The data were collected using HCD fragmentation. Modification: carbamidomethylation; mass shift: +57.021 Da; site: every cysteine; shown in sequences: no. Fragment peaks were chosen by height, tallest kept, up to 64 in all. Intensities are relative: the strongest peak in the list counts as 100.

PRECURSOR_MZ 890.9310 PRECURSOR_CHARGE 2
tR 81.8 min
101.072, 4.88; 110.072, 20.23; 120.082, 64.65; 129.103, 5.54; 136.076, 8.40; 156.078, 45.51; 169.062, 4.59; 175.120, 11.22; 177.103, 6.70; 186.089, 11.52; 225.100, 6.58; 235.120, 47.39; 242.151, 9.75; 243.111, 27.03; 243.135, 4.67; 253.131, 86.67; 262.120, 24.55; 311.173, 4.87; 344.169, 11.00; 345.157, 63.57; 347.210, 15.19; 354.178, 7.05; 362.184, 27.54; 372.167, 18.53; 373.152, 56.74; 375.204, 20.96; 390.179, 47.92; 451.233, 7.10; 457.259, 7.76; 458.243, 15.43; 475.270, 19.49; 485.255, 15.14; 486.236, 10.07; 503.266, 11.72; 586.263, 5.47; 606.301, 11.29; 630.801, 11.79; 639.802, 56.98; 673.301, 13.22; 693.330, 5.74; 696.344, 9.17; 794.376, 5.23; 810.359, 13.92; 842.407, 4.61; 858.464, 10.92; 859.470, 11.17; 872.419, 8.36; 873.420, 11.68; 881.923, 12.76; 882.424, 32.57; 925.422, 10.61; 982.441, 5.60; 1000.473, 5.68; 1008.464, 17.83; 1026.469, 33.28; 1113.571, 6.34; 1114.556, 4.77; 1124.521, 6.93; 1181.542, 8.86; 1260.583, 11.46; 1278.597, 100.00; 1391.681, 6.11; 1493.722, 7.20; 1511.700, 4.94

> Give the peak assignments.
[(156.078, "y1"), (253.131, "y2"), (354.178, "y3"), (586.263, "y5"), (673.301, "y6"), (810.359, "y7"), (1124.521, "y11"), (1181.542, "y12"), (1278.597, "y13"), (639.802, "y13++"), (1391.681, "y14"), (696.344, "y14++"), (186.089, "b2"), (243.111, "b3"), (390.179, "b4"), (503.266, "b5"), (235.120, "y2-H2O"), (1260.583, "y13-H2O"), (630.801, "y13-H2O++"), (169.062, "b2-NH3"), (225.100, "b3-H2O"), (372.167, "b4-H2O"), (373.152, "b4-NH3"), (485.255, "b5-H2O"), (486.236, "b5-NH3"), (1511.700, "b16-NH3"), (101.072, "a1"), (362.184, "a4"), (475.270, "a5"), (881.923, "prec-H2O++"), (882.424, "prec-NH3++"), (262.120, "int(GGF)"), (375.204, "int(GGFL)"), (110.072, "Imm-H"), (120.082, "Imm-F")]

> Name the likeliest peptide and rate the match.
QGGFLPGGGSLHSTMTPH
Match probability: 0.99

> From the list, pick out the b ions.
b2, b3, b4 and b5.

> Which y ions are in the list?
y1, y2, y3, y5, y6, y7, y11, y12, y13 and y14.

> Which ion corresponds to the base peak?
The peak at m/z 1278.597 comes from y13, that is, the last 13 residues (PGGGSLHSTMTPH), charge 1+.

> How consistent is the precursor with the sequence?
The error is +6.3 ppm, given a calculated m/z of 890.9254.